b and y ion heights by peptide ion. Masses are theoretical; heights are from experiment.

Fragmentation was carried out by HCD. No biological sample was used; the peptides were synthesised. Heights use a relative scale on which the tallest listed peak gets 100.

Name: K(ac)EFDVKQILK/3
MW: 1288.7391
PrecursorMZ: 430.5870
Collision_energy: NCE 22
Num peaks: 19
147.113 5 y1
260.197 1 y2
300.155 10 b2
315.221 3 y5 2+
364.755 100 y6 2+
373.281 1 y3
422.269 1 y7 2+
447.224 3 b3
459.240 1 b7 2+
495.803 11 y8 2+
501.340 6 y4
515.782 3 b8 2+
560.324 8 y9 2+
562.251 34 b4
572.324 1 b9 2+
629.434 3 y5
661.319 2 b5
917.473 1 b7
1030.557 1 b8

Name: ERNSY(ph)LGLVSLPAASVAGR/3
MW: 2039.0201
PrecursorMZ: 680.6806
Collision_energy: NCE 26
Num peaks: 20
303.178 1 y3
364.706 30 y8 2+
421.248 3 y9 2+
450.684 4 b7 2+
489.278 4 y5
507.226 16 b8 2+
556.760 7 b9 2+
560.315 5 y6
600.276 9 b10 2+
631.352 4 y7
728.405 100 y8
841.489 4 y9
843.340 2 b6
900.361 11 b7
928.521 14 y10
1013.445 17 b8
1027.589 2 y11
1112.514 3 b9
1199.546 3 b10
1312.630 5 b11

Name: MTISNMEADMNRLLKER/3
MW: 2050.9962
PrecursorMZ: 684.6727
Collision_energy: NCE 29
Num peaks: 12
175.119 2 y1
233.095 20 b2
346.180 2 b3
530.308 10 y8 2+
587.822 3 y9 2+
623.340 8 y10 2+
687.862 17 y11 2+
753.382 12 y12 2+
810.403 22 y13 2+
853.919 100 y14 2+
910.461 63 y15 2+
960.985 28 y16 2+

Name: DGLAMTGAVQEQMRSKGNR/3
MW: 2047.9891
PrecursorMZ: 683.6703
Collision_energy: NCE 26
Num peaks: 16
173.056 4 b2
175.119 2 y1
286.140 33 b3
289.162 5 y2
357.177 30 b4
488.217 5 b5
553.280 2 y9 2+
589.265 7 b6
617.309 7 y10 2+
666.844 11 y11 2+
702.362 9 y12 2+
730.873 67 y13 2+
781.397 100 y14 2+
816.392 2 b9
846.917 91 y15 2+
882.436 84 y16 2+

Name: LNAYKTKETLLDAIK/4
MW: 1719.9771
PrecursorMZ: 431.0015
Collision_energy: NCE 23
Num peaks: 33
147.113 16 y1
166.121 1 y3 2+
223.634 4 y4 2+
228.134 24 b2
260.197 10 y2
280.176 12 y5 2+
299.171 9 b3
331.234 22 y3
350.526 2 b9 3+
388.220 4 b10 3+
425.915 4 b11 3+
446.261 100 y4
462.235 2 b4
464.257 6 b12 3+
474.761 1 b8 2+
474.945 2 y12 3+
498.624 22 y13 3+
525.285 14 b9 2+
525.631 2 b14 3+
536.638 59 y14 3+
559.345 37 y5
566.335 5 y10 2+
581.827 37 b10 2+
590.330 2 b5
630.382 3 y11 2+
638.369 1 b11 2+
672.429 2 y6
695.882 3 b12 2+
711.914 4 y12 2+
731.401 2 b13 2+
747.432 2 y13 2+
773.477 1 y7
1049.563 4 b9

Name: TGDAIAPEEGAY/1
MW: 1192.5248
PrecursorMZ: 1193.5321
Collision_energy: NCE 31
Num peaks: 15
159.076 2 b2
182.081 8 y1
253.118 5 y2
274.103 17 b3
310.140 2 y3
345.140 31 b4
439.182 13 y4
458.225 10 b5
529.262 9 b6
568.225 2 y5
665.278 100 y6
736.315 23 y7
755.357 1 b8
941.421 2 b10
1012.458 1 b11

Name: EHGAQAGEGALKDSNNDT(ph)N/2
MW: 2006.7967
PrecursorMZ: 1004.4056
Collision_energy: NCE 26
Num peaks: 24
267.109 59 b2
324.130 10 b3
395.167 19 b4
523.226 29 b5
594.263 33 b6
744.220 16 y6
780.327 28 b8
790.358 9 b16 2+
837.349 11 b9
847.872 64 b17 2+
859.247 20 y7
871.355 23 y17 2+
908.386 21 b10
938.379 100 b18 2+
939.884 9 y18 2+
1021.470 38 b11
1100.426 14 y9
1149.565 15 b12
1228.484 31 y11
1264.592 19 b13
1414.548 29 y13
1465.667 15 b15
1485.585 15 y14
1741.703 17 y17

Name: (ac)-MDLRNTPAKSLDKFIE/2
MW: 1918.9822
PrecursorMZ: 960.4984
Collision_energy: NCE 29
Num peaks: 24
408.213 1 y3
536.308 22 y4
558.270 4 b4
578.793 3 b10 2+
635.335 2 b11 2+
651.335 7 y5
672.313 3 b5
692.848 18 b12 2+
756.896 54 b13 2+
764.419 2 y6
773.361 18 b6
816.459 52 y14 2+
830.430 82 b14 2+
851.451 7 y7
873.973 3 y15 2+
886.972 100 b15 2+
941.451 10 b8
979.546 2 y8
1069.546 17 b9
1147.636 4 y10
1156.578 3 b10
1269.662 5 b11
1384.689 13 b12
1512.784 2 b13

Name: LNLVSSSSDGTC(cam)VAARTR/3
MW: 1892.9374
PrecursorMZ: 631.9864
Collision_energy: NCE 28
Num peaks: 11
228.134 37 b2
341.218 18 b3
440.287 3 b4
496.259 12 y9 2+
597.288 3 y11 2+
640.804 7 y12 2+
684.320 15 y13 2+
727.836 100 y14 2+
777.370 57 y15 2+
833.912 35 y16 2+
890.934 10 y17 2+